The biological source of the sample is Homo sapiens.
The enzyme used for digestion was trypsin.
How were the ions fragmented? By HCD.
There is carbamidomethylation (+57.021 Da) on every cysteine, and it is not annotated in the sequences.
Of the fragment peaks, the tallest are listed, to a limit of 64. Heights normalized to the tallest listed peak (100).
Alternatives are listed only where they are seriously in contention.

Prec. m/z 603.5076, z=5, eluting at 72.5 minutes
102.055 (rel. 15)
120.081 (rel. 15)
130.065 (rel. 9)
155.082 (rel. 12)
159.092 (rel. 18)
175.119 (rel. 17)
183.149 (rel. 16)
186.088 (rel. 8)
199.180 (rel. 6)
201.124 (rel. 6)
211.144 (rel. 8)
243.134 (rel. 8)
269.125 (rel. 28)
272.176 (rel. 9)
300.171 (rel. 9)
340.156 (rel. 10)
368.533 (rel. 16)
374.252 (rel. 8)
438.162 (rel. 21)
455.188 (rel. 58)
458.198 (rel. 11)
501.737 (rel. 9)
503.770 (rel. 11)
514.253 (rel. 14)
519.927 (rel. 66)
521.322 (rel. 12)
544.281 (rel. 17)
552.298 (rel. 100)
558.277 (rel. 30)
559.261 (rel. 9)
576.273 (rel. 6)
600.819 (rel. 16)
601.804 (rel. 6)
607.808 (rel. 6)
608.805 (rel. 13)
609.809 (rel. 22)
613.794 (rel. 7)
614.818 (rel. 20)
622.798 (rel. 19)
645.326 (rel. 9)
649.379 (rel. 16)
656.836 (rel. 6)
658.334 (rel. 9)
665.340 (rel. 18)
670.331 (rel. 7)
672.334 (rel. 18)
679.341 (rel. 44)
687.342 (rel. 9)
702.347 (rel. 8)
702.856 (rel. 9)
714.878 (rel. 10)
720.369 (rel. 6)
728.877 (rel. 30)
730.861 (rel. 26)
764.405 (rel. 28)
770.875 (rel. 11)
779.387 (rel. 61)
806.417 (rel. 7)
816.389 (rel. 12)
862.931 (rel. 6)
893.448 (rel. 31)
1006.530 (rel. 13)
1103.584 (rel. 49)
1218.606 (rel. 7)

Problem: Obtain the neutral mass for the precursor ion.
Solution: The expression (m/z − 1.00728) × 5 evaluates to 3012.502 Da.

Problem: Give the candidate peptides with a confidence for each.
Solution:
1) ARDDTKEWLIEVPGNADPLEDQFAKR (99%)

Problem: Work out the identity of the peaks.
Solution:
102.06: Imm-E
120.08: Imm-F
155.08: int(PG)
159.09: Imm-W
175.12: y1
183.15: int(PL-CO)
186.09: int(NA)
211.14: int(PL)
243.13: int(IE)
269.13: int(PGN)
272.18: int(WL-CO)
300.17: int(WL)
368.53: y9³⁺
374.25: y3
455.19: int(PGNAD)
458.20: b4
501.74: b8²⁺
503.77: y8²⁺
519.93: y14³⁺
521.32: y4
552.30: y9²⁺
558.28: b9²⁺
609.81: y10²⁺
614.82: b10²⁺
645.33: y11²⁺
649.38: y5
670.33: b11-H2O²⁺
679.34: b11²⁺
687.34: b6
702.35: y12²⁺
720.37: b12-NH3²⁺
728.88: b12²⁺
730.86: y13²⁺
764.41: y6
770.88: y14-NH3²⁺
779.39: y14²⁺
816.39: b7
862.93: b15²⁺
893.45: y7
1006.53: y8
1103.58: y9
1218.61: y10

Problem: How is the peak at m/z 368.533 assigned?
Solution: For m/z 368.533, the assignment is y9³⁺: the last 9 residues (PLEDQFAKR), charge 3+.

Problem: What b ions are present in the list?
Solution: b4, b6, b7, b8, b9, b10, b11, b12 and b15.

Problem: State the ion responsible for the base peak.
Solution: The ion observed at m/z 552.298 is y9²⁺. It represents the last 9 residues (PLEDQFAKR), charge 2+.